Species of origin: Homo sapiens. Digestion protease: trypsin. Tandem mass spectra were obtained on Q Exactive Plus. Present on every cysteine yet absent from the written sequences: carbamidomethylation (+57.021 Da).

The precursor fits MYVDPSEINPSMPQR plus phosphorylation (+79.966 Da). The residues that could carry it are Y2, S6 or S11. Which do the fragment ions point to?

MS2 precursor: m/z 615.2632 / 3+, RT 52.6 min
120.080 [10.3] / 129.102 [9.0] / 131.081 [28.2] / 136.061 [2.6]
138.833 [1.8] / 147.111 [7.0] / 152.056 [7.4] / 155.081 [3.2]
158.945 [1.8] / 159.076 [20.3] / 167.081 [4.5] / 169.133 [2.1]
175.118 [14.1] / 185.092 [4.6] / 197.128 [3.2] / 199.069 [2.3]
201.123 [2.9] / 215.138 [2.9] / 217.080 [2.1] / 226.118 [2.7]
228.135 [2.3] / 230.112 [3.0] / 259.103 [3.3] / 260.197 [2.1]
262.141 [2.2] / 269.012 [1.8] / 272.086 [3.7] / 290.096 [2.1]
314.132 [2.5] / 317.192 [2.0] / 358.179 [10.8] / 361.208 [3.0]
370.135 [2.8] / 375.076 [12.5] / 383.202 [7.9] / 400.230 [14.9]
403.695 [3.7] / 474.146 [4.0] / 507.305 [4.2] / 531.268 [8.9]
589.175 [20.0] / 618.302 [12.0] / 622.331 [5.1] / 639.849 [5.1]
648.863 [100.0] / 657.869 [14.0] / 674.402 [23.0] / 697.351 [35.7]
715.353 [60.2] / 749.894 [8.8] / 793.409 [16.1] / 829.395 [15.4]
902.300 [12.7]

With the modification on Y2 there is a fit to b2 at 375.076, b3 at 474.146 and b4 at 589.175; with it on S6 there is not. It is Y2, and not S11, that fits b4 at 589.175, y6 at 715.353 and y7 at 829.395. The modification resides on Y2; written in full, MY(+79.97)VDPSEINPSMPQR.

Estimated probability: 99%
Fragment annotation:
- 175.118: y1
- 400.230: y3
- 531.268: y4
- 618.302: y5
- 715.353: y6
- 358.179: y6 2+
- 829.395: y7
- 375.076: b2
- 474.146: b3
- 589.175: b4
- 902.300: b7
- 383.202: y3-NH3
- 697.351: y6-H2O
- 167.081: internal PS-H2O
- 185.092: internal PS
- 199.069: internal SE-H2O
- 217.080: internal SE
- 226.118: internal PQ
- 228.135: internal IN
- 314.132: internal PSE